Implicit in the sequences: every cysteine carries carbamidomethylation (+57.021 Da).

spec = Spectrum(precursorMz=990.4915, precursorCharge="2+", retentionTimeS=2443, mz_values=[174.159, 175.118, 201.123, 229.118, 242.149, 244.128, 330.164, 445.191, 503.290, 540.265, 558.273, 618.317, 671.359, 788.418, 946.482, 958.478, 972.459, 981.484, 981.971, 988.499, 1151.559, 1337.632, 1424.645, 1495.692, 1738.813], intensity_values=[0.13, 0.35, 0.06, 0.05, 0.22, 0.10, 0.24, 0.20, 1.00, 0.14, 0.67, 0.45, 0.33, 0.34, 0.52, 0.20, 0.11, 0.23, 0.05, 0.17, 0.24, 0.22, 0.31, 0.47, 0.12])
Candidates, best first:
1) LQSGVASGEYAEGLN[Deamidated]SQIR	0.95
PTMs: deamidation on N15
Share of listed intensity explained: 63%
Bond coverage: 10 of 18
Order taken from the database: L1-Q2, S3-V5, G8-E9, A11-E12, G13-L14, S16-I18
Ion assignments: 175.118 (y_1) | 201.123 (LN[Deamidated]-CO internal) | 229.118 (LN[Deamidated] internal) | 242.149 (b_2) | 244.128 (SGV internal) | 503.290 (y_4) | 618.317 (y_5) | 788.418 (y_7) | 981.484 (precursor-H2O++) | 981.971 (precursor-NH3++) | 988.499 (y_9) | 1151.559 (y_10) | 1337.632 (y_12) | 1424.645 (y_13) | 1495.692 (y_14) | 1738.813 (y_17)

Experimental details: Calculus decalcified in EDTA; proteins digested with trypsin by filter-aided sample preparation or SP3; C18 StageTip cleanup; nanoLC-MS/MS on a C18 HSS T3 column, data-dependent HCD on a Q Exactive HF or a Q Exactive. Experimental condition: organism: Homo sapiens; material: dental calculus (ancient). Proteolysis was carried out with trypsin. Spectra from Q Exactive HF.